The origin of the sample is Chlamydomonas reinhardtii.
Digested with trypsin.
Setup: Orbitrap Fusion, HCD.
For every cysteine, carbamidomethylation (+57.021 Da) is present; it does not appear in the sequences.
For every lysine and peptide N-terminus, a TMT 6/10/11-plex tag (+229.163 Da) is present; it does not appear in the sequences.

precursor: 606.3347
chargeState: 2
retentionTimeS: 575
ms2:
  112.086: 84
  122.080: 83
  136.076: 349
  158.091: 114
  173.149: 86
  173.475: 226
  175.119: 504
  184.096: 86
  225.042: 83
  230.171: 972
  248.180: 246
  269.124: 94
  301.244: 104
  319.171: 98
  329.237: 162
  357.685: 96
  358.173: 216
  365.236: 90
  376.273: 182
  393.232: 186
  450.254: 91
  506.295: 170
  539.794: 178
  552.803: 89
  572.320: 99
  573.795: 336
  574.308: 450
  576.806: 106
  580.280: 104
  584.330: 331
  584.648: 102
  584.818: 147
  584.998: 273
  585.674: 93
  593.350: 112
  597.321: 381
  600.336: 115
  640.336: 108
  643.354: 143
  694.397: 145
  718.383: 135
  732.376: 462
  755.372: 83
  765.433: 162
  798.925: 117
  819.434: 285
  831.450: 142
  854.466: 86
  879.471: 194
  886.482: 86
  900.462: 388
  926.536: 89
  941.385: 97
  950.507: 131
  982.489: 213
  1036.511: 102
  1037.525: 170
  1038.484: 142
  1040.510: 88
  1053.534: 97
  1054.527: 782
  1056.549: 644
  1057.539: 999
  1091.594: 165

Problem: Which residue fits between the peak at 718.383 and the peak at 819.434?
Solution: The gap equals 101.051 and corresponds to threonine (T), which has a residue mass of 101.048.

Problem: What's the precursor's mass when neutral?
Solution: 1210.655 Da; that is (m/z − 1.00728) times 2.

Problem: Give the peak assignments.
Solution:
y1+ +R	175.12
y7+	718.38
y8+ +T	819.43
b1+ +Y	393.23
b3+ +TV	593.35
b4+ +T	694.40
b5+ +A	765.43
b6+ +N	879.47
b7+ +A	950.51
y1-NH3+	158.09
a1+	365.24
prec-H2O++	597.32
TANA internal	358.17
immonium R-NH3	112.09
immonium Y	136.08
intact tag	230.17

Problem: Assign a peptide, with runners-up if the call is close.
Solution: YTVTANASR
Match confidence: 99%

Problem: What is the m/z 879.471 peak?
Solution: For m/z 879.471, the assignment is b6+: the first 6 residues (YTVTAN), charge 1+.

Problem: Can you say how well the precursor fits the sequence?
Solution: theoretical_mz=606.3327; error=+3.3 ppm.